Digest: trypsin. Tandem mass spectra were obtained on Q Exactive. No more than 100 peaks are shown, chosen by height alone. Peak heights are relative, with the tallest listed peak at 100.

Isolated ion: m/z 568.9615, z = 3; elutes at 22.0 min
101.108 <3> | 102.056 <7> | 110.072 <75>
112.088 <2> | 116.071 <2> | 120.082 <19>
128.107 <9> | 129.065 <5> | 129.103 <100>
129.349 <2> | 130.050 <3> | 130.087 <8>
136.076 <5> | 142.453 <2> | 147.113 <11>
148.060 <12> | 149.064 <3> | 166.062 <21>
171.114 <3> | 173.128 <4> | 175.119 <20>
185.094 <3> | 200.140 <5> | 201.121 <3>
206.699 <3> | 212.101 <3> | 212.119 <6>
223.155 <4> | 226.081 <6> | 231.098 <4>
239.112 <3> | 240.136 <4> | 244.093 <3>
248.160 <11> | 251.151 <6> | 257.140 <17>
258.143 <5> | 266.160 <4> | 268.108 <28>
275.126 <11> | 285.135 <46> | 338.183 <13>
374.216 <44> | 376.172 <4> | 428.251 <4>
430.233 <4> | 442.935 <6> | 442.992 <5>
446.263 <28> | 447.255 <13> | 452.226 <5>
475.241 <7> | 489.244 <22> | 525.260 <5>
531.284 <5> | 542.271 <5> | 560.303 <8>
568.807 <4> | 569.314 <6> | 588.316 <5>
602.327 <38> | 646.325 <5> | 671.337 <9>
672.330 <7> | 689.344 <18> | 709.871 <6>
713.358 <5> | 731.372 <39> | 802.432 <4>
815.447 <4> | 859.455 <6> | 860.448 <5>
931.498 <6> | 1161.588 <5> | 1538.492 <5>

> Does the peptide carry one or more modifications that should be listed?
Modifications to report: none.

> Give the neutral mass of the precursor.
1703.863 Da; that is (m/z − 1.00728) times 3.

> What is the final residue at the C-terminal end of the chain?
The residue is lysine (K).

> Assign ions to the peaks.
147.113 [y1 +K]; 248.160 [y2 +T]; 446.263 [y4 +PT]; 560.303 [y5 +N]; 689.344 [y6 +E]; 802.432 [y7 +I]; 201.121 [b2 +VT]; 338.183 [b3 +H]; 475.241 [b4 +H]; 588.316 [b5 +L]; 452.226 [b8(2+) +SNN]; 129.103 [y1-H2O]; 130.087 [y1-NH3]; 116.071 [y2-NH3(2+)]; 428.251 [y4-H2O]; 671.337 [y6-H2O]; 672.330 [y6-NH3]; 173.128 [a2]; 376.172 [internal THH]; 101.108 [immonium K]; 102.056 [immonium E]; 110.072 [immonium H]

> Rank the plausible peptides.
  VTHHLSNNIENPTTK [99%]
Probably co-isolated: FHKEETAKELDAQR, 3+, precursor 567.96. Ions: 175.119 [y1]; 285.135 [b2]; 374.216 [y3]; 489.244 [y4]; 542.271 [b4]; 602.327 [y5]; 731.372 [y6]